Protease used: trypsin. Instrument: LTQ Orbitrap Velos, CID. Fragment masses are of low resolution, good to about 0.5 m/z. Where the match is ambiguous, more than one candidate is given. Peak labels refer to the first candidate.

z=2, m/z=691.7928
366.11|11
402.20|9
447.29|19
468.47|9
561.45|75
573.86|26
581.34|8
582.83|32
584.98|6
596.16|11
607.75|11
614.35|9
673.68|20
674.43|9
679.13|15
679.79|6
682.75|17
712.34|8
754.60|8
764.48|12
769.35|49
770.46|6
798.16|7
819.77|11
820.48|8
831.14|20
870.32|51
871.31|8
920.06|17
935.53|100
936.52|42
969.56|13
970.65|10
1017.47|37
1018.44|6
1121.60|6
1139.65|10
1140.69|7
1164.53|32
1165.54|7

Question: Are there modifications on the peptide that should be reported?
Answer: None.

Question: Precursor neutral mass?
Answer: The expression (m/z − 1.00728) × 2 evaluates to 1381.571 Da.

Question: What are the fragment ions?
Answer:
870.32 → y8
769.35 → y7
1017.47 → y9
1164.53 → y10
582.83 → y10++
573.86 → y10-H2O++
682.75 → precursor-H2O++
366.11 → b3
596.16 → b5-H2O
614.35 → b5
581.34 → y5
712.34 → y6
871.31 → y8 isotope
1165.54 → y10 isotope
1018.44 → y9 isotope
770.46 → y7 isotope

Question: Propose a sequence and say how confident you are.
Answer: SMFFTGMDMSTK, probability 99%

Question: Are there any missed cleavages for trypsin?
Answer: There are none.

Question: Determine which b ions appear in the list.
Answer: b3 and b5.

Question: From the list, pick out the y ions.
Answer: y5, y6, y7, y8, y9 and y10.

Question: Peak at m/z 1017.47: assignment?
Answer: At m/z 1017.47: y9, corresponding to the last 9 residues (FTGMDMSTK), charge 1+.